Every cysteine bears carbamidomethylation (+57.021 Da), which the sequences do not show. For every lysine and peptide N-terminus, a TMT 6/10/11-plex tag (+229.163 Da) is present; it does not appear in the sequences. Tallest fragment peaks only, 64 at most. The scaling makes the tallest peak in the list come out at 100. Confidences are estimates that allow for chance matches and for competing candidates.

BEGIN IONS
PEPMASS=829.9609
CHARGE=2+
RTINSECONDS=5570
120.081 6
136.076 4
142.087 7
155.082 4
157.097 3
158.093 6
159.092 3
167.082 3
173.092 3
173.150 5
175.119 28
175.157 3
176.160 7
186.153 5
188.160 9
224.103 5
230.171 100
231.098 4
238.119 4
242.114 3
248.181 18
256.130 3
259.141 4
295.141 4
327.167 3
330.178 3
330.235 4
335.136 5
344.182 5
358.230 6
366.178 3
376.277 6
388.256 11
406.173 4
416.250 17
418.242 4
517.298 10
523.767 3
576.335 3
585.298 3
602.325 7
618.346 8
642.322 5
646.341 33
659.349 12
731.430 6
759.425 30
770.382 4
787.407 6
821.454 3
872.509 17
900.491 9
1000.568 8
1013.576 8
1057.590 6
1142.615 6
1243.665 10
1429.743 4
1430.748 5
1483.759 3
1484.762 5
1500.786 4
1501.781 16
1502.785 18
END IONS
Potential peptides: {"WTELLQGPSAATR": "almost certain"}
Chemical formula: C71[13C]4H120N19[15N]O22
Calculated mass: 1657.8991 Da
Precursor error: +4.9 ppm
Matched intensity: 70%
Cleavages seen: 9 of 12
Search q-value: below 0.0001
Protein match: Syntaxin-6 (Stx6, Q9JKK1)
Position in protein: 28-40
Identified fragments: internal GP (155.082) | y_1-NH3 (158.093) | immonium W (159.092) | internal AT (173.092) | y_1 (175.119) | internal GPS-H2O (224.103) | intact tag (230.171) | internal TE (231.098) | internal PSA-H2O (238.119) | internal GPS (242.114) | internal PSA (256.130) | y_2-NH3 (259.141) | internal PSAA (327.167) | y_7^2+ (330.178) | internal TEL (344.182) | a_1 (388.256) | b_1 (416.250) | y_4 (418.242) | b_2 (517.298) | y_6-NH3 (585.298) | y_6 (602.325) | a_3 (618.346) | y_7-NH3 (642.322) | b_3 (646.341) | y_7 (659.349) | a_4 (731.430) | b_4 (759.425) | y_8-NH3 (770.382) | y_8 (787.407) | b_5 (872.509) | y_9 (900.491) | b_6 (1000.568) | y_10 (1013.576) | b_7 (1057.590) | y_11 (1142.615) | y_12 (1243.665)

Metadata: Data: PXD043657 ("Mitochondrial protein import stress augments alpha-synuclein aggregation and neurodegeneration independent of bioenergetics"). Taxon: Mus musculus. Recorded for this sample: material: spinal cord, Triton X-100 insoluble fraction; extract: 0.5% Triton X-100 insoluble fraction. Enzyme: trypsin. Data were collected on Orbitrap Fusion Lumos.